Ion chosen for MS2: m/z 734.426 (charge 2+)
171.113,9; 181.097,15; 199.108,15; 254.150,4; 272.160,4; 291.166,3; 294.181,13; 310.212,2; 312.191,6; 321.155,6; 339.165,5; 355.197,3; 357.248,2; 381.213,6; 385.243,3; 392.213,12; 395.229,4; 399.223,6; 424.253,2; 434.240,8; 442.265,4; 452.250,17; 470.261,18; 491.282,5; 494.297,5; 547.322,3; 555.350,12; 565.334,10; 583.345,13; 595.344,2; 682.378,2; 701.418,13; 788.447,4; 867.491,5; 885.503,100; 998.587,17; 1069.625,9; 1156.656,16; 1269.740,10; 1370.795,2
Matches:
1. PTLSALPSPLVTSGK - 0.99
Mods: none | Monoisotopic mass: 1466.8344 Da | Intensity explained: 92% | Backbone bonds with an ion: 11 of 14 | Precursor neutral mass: 1466.837 Da | Order not shown by the fragments: P9-L10, S13-K15
Matched peaks:
885.503 → y9
470.261 → b5
452.250 → b5-H2O
998.587 → y10
1156.656 → y12
181.097 → b2-H2O
199.108 → b2
701.418 → y7
294.181 → b3-H2O
583.345 → b6
555.350 → a6
392.213 → y4
1269.740 → y13
565.334 → b6-H2O
1069.625 → y11
171.113 → a2
312.191 → b3
399.223 → b4
381.213 → b4-H2O
867.491 → y9-H2O
494.297 → internal PSPLV
491.282 → y5
788.447 → y8
272.160 → internal LSA
254.150 → internal LSA-H2O
395.229 → internal LPSP
442.265 → a5
291.166 → y3
385.243 → internal LSAL
1370.795 → y14
595.344 → internal PSPLVT
310.212 → internal PLV

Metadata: Sample organism: Homo sapiens. The sample was digested using trypsin. The peptide ions were fragmented by HCD.